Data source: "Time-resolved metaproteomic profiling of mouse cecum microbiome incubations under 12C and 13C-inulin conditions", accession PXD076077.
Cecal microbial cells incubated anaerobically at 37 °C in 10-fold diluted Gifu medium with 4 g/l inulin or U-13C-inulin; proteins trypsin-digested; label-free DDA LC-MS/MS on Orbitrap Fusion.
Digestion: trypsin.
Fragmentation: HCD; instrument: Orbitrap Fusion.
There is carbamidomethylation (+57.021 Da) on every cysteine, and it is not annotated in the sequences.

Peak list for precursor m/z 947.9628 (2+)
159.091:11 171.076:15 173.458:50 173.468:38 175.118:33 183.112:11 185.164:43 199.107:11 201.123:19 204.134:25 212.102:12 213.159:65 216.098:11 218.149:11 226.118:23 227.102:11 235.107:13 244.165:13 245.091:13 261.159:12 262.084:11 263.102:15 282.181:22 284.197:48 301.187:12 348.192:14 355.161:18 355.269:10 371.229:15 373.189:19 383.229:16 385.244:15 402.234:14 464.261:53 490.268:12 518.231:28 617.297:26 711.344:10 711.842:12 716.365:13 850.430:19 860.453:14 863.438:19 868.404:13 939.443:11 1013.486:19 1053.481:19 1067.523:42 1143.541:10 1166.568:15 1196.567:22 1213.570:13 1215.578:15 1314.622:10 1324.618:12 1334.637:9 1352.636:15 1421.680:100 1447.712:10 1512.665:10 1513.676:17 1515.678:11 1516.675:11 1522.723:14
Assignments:
ion	m/z
y1 +R	175.118
y4 +NND	518.231
y5 +V	617.297
y6 +V	716.365
y7 +F	863.438
y9 +GF	1067.523
y10 +E	1196.567
y11 +Q	1324.618
y12 +P	1421.680
y12++	711.344
y13 +T	1522.723
b2 +VL	213.159
b3 +C	373.189
a2	185.164
precursor-NH3++	939.443
internal-PQE	355.161
y12++ iso1	711.842
Proposed peptide: VLCTPQEGFFVVNNDR - 0.99
Chemical formula: C83H127N23O26S | Mass error: +3.5 ppm | Cleavages seen: 11 of 15 | Observed mass: 1893.911 Da | Residues the ladder does not order: V1-L2, G8-F9, N13-D15